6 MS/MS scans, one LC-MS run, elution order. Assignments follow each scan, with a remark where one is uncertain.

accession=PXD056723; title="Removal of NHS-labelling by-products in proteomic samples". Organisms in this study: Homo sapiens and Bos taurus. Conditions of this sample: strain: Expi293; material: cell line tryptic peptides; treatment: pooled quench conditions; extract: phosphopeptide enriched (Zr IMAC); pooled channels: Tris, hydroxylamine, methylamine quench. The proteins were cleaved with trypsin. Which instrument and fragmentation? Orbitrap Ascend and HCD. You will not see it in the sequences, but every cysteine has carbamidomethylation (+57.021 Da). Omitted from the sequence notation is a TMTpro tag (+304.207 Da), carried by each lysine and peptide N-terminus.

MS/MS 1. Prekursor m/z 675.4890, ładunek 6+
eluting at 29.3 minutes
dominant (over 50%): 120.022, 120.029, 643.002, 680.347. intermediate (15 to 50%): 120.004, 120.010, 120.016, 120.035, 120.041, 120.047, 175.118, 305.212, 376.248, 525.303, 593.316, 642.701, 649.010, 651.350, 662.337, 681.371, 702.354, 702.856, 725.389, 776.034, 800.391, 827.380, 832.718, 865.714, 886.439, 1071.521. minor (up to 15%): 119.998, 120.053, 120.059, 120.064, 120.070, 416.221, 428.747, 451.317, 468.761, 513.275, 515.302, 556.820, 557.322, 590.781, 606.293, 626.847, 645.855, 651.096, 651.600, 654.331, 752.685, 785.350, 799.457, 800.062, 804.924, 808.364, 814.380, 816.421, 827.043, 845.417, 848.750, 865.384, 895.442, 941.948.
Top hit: APPQTHLPSGASSGTGSASATHGGGS[+79.9663]PPGTRGPGASVHDR at M+2 - possible, 40% or APPQTHLPSGAS[+79.9663]SGTGSASATHGGGSPPGTRGPGASVHDR at M+2 - unlikely, 10% or APPQTHLPSGASSGTGS[+79.9663]ASATHGGGSPPGTRGPGASVHDR at M+2 - unlikely, 10% or APPQTHLPSGASSGTGSAS[+79.9663]ATHGGGSPPGTRGPGASVHDR at M+2 - unlikely, 10% or anything else - unlikely, 30%
The site of the modification is ambiguous.
Peak identities under the best match:
  175.118 y1
  305.212 whole tag
  376.248 b1
  468.761 b6^2
  525.303 b7^2
  645.855 b10^2
  681.371 b11^2
  702.354 y14^2
  702.856 y14^2 isotope
  799.457 b5

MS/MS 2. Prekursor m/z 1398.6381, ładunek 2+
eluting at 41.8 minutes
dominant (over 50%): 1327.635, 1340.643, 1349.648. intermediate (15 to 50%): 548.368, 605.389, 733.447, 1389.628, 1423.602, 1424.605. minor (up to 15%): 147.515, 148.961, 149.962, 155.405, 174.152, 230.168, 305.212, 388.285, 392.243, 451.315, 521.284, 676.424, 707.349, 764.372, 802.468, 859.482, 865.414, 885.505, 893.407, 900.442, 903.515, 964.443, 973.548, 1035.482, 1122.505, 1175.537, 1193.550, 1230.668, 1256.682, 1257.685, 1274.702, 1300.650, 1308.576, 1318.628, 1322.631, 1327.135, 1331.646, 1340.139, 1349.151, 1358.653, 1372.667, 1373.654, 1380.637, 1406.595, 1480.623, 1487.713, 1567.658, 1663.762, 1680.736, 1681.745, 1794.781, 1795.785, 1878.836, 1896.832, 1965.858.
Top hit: SEGEGEAASADDGSLNTS[+79.9663]GAGPK at M+1 - confident, 99%
Peak identities:
  305.212 whole tag
  392.243 b1
  451.315 y1
  521.284 b2
  548.368 y2
  605.389 y3
  676.424 y4
  707.349 b4
  733.447 y5
  764.372 b5
  802.468 y6-98
  865.414 a6
  893.407 b6
  900.442 y6
  903.515 y7-98
  964.443 b7
  1035.482 b8
  1122.505 b9
  1175.537 b10-18
  1193.550 b10
  1274.702 y11-98
  1308.576 b11
  1349.151 prec-98^2
  1349.648 prec-98^2 isotope
  1372.667 y11
  1389.628 prec-17^2
  1423.602 b12
  1424.605 b12 isotope
  1480.623 b13
  1567.658 b14
  1680.736 b15
  1681.745 b15 isotope
  1794.781 b16
  1795.785 b16 isotope

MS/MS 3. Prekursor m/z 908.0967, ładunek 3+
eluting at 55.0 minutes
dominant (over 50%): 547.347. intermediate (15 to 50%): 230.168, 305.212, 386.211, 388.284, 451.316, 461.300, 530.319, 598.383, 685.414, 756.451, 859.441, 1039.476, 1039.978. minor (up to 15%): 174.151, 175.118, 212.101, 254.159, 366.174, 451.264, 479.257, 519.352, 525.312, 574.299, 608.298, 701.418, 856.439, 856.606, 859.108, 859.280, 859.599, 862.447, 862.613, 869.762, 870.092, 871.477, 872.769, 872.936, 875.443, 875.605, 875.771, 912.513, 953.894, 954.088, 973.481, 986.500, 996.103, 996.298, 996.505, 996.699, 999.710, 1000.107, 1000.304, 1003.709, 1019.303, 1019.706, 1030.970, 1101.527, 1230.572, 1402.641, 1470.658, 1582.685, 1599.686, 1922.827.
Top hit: QHSY[+79.9663]TSNGPTFMETASFK at M+1 - unlikely, 35% or QHS[+79.9663]YTSNGPTFMETASFK at M+1 - unlikely, 5% or anything else - possible, 60%
The site of the modification is ambiguous.
Peak identities under the best match:
  305.212 whole tag
  451.316 y1
  598.383 y2
  685.414 y3
  756.451 y4

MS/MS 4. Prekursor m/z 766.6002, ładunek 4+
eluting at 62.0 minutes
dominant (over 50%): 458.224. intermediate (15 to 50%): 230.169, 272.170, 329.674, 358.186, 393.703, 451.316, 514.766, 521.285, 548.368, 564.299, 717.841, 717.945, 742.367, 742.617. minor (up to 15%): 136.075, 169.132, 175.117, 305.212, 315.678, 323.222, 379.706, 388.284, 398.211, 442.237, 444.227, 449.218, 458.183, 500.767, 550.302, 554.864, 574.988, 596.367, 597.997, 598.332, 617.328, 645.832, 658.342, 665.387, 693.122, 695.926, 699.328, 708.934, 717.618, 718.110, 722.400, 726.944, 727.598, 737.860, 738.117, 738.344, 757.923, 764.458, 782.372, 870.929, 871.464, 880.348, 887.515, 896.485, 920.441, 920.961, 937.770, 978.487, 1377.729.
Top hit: TDHGAEIVYKS[+79.9663]PVVS[+79.9663]GDTS[+79.9663]PR - probable, 90% or TDHGAEIVYKS[+79.9663]PVVS[+79.9663]GDT[+79.9663]SPR - unlikely, 5%
The site of the modification is ambiguous.
Peak identities under the best match:
  136.075 imm(Y)
  175.117 y1
  272.170 y2
  305.212 whole tag
  329.674 b3^2
  358.186 b4^2
  393.703 b5^2
  442.237 y4-98
  449.218 b6-18^2
  458.224 b6^2
  514.766 b7^2
  521.285 b2
  564.299 b8^2
  574.988 b10^3
  596.367 YK internal
  645.832 b9^2
  658.342 b3
  880.348 y8-98
  896.485 b11-98^2

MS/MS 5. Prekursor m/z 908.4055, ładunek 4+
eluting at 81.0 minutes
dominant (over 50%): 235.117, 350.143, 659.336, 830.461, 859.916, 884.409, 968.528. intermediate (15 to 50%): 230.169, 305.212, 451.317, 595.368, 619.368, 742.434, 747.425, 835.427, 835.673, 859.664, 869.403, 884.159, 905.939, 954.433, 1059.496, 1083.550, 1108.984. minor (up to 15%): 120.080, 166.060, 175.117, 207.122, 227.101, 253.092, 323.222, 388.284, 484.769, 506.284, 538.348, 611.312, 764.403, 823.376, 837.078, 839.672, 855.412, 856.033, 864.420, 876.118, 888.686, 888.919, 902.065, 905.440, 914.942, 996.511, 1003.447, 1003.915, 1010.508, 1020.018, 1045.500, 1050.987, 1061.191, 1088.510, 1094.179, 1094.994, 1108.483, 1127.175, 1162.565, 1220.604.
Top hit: SGGLQT[+79.9663]PECLS[+79.9663]REGS[+79.9663]PIPHDPEFGSK - confident, 98%
Peak identities:
  120.080 imm(F)
  305.212 whole tag
  350.143 PHD internal
  451.317 y1
  484.769 y6^2
  506.284 b3
  538.348 y2
  595.368 y3
  619.368 b4
  659.336 y9^2
  742.434 y4
  747.425 b5
  764.403 y11^2
  830.461 b6-98
  968.528 y6
  1083.550 y7
  1108.483 b17-98^2
  1220.604 y8

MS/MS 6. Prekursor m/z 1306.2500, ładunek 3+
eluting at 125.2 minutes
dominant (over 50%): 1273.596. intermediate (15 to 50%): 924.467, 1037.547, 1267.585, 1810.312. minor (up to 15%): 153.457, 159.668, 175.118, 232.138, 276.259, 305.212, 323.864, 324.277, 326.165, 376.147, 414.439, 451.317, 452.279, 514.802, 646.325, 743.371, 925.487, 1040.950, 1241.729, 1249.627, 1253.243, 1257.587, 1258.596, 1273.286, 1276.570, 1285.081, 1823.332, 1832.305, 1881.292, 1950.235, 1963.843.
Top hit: FASAENIPDLPYDYSSSLESVADETS[+79.9663]PEREGR at M+1 - possible, 45% or FASAENIPDLPYDYS[+79.9663]SSLESVADETSPEREGR at M+1 - unlikely, 10% or FASAENIPDLPYDYSSSLES[+79.9663]VADETSPEREGR at M+1 - unlikely, 10% or FASAENIPDLPYDYSS[+79.9663]SLESVADETSPEREGR at M+1 - unlikely, 10% or anything else - unlikely, 25%
The site of the modification is ambiguous.
Peak identities under the best match:
  175.118 y1
  232.138 y2
  305.212 whole tag
  376.147 PYD internal
  452.279 b1
  646.325 y5
  743.371 y6
  924.467 b6
  1037.547 b7
  1249.627 b9
  1285.081 y23-98^2